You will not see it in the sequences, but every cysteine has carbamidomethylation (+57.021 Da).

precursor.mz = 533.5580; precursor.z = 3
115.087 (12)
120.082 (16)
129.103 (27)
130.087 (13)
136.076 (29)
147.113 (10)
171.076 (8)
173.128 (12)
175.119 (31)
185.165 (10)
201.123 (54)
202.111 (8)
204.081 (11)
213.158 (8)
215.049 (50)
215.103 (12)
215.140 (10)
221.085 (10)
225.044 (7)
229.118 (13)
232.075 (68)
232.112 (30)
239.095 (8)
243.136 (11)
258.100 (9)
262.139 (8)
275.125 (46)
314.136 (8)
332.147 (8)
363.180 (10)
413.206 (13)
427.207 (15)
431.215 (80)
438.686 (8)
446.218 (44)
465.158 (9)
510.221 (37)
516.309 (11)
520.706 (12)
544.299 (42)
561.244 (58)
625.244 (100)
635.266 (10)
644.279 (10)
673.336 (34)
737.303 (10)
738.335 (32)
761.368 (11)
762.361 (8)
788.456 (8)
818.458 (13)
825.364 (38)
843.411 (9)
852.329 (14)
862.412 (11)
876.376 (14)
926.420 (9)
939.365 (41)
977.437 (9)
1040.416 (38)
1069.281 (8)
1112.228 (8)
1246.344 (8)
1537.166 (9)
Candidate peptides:
1. ACVDLTSDYM[+15.9949]HDR	99%
Calculated monoisotopic mass: 1597.6501 Da; Share of listed intensity explained: 20%; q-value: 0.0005; Source protein: Chaperone protein ClpB (F7218_03375, A0A7K1NZS0); Protein positions: 368-380; Species: Helicobacter pylori
Fragment matches:
mz,ion
136.076,Imm-Y
175.119,y1+
204.081,a2+
232.075,b2+
427.207,y3+
520.706,y8++
737.303,y5+
852.329,y6+
939.365,y7+
1040.416,y8+
Looks chimeric with: HHGVIETSLDM[+15.9949]GMR, charge 3, m/z 533.59; its peaks: b2+ 275.125, b3+ 332.147, y3+ 363.180, b4+ 431.215, y4+ 510.221, b5+ 544.299, y5+ 625.244, y7+ 825.364

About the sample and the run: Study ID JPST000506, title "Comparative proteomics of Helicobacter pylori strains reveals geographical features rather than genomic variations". The sample: organism: Helicobacter pylori. For digestion, trypsin was used.